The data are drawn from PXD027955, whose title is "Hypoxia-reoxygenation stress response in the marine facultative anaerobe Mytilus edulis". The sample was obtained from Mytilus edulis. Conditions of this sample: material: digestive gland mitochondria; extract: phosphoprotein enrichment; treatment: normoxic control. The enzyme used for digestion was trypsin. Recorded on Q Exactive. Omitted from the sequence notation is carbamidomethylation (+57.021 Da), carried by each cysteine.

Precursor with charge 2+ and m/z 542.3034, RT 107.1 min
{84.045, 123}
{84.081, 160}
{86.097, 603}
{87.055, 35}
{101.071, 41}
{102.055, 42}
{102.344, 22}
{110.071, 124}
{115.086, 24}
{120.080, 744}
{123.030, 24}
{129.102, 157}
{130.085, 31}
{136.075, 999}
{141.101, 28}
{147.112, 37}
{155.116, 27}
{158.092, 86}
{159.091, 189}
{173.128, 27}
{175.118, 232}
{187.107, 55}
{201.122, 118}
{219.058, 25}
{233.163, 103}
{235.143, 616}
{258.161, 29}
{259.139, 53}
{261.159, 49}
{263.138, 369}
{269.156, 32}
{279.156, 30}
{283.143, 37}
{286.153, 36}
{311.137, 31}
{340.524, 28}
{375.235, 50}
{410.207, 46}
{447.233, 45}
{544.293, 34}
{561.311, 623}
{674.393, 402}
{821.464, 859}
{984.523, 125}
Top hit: VYFIWVTR
Posterior probability: 0.50
Other candidates: VYFLWVTR 0.50
I/L variants: identical fragment masses.
Precursor neutral mass: 1082.592 Da
Peak annotations (top candidate):
- y1, 175.118
- y3, 375.235
- y4, 561.311
- y5, 674.393
- y6, 821.464
- y7, 984.523
- b2, 263.138
- b3, 410.207
- y1-NH3, 158.092
- y2-NH3, 259.139
- y4-NH3, 544.293
- a2, 235.143
- VT-CO internal, 173.128
- VT internal, 201.122
- FI-CO internal, 233.163
- WV-CO internal, 258.161
- FI internal, 261.159
- YF-CO internal, 283.143
- WV internal, 286.153
- YF internal, 311.137
- FIW internal, 447.233
- imm L/I, 86.097
- imm F, 120.080
- imm Y, 136.075
- imm W, 159.091